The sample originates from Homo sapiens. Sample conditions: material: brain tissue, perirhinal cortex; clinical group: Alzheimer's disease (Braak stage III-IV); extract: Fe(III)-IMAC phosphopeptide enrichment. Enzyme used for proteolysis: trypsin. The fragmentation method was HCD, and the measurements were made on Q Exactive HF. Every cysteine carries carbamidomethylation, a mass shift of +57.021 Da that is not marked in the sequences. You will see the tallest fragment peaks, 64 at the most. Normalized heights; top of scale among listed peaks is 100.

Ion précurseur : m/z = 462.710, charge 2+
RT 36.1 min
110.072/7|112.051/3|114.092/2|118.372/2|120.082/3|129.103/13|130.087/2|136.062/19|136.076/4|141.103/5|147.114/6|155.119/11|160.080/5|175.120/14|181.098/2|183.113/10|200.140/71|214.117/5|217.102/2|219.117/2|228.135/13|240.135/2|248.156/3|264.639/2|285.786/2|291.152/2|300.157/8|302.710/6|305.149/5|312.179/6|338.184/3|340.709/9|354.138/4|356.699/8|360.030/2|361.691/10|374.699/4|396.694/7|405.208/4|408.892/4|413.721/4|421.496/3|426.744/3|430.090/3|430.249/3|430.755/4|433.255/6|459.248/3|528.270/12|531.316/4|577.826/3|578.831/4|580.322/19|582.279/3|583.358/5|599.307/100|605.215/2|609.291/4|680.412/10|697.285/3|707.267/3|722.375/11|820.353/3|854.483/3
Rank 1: NIAS[Phospho]FHR
Certainty: high
Cleavages seen: 4 of 6; Source protein: Ankyrin repeat domain-containing protein 27 (ANKRD27, Q96NW4); Residues: 155-161
Peak identities:
  110.072 immonium H
  120.082 immonium F
  175.120 y1
  200.140 a2
  228.135 b2
  264.639 y4-H3PO4++
  300.157 y5-H3PO4++
  312.179 y2
  356.699 y6-H3PO4++
  413.721 prec-H3PO4++
  459.248 y3
  528.270 y4-H3PO4
  599.307 y5-H3PO4
  697.285 y5